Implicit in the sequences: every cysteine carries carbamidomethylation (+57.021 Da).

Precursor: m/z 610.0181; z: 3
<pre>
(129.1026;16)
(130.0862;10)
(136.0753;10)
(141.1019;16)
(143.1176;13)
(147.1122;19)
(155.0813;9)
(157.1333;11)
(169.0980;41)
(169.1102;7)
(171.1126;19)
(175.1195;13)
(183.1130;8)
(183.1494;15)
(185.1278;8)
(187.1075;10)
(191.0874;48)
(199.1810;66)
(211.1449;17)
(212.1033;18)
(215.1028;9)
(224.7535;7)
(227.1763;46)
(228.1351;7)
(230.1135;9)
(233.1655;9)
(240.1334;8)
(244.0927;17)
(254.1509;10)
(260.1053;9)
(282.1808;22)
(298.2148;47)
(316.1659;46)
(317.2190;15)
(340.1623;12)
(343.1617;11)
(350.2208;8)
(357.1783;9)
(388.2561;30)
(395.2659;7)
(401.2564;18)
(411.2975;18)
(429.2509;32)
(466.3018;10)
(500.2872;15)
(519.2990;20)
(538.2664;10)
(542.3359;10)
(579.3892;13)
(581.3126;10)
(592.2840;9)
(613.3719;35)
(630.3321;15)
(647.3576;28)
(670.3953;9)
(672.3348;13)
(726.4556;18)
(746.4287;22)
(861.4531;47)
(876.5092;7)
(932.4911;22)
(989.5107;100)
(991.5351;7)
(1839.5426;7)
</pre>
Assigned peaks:
  147.11 y1+
  317.22 y3+
  388.26 y4+
  519.30 y5+
  647.36 y6+
  746.43 y7+
  861.45 y8+
  932.49 y9+
  989.51 y10+
  227.18 b2+
  298.21 b3+
  411.30 b4+
  579.39 b6+
  726.46 b7+
  129.10 y1-H2O+
  130.09 y1-NH3+
  630.33 y6-NH3+
  199.18 a2+
  141.10 internal-PA-CO
  143.12 internal-LG-CO
  157.13 internal-IA-CO
  169.10 internal-PA
  171.11 internal-LG
  183.15 internal-LP-CO
  185.13 internal-IA
  187.11 internal-DV-CO
  211.14 internal-LP
  215.10 internal-DV
  228.14 internal-VQ
  244.09 internal-GAD
  260.11 internal-QM
  282.18 internal-ALP
  316.17 internal-PAF
  343.16 internal-DVQ
  357.18 internal-LGAD
  395.27 internal-IALP
  429.25 internal-LPAF
First choice: IIALPAFLGADVQMAGIK
Confidence: very strong
Modifications: none | Molecular formula: C85H142N20O22S | Theoretical neutral mass: 1827.0328 Da | Bonds covered: 14 of 17 | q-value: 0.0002 | Residues whose order the peaks leave open: P5-A6, G16-I17

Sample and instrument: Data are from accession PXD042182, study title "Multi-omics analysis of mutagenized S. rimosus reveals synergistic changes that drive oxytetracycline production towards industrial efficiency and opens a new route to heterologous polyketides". Organism of origin: Streptomyces rimosus subsp. rimosus. Sample conditions: material: cells. The protease used was trypsin. MS instrument: Q Exactive HF. Peaks come from MaxQuant's processed lists, in which most multiply charged fragments are given as 1+.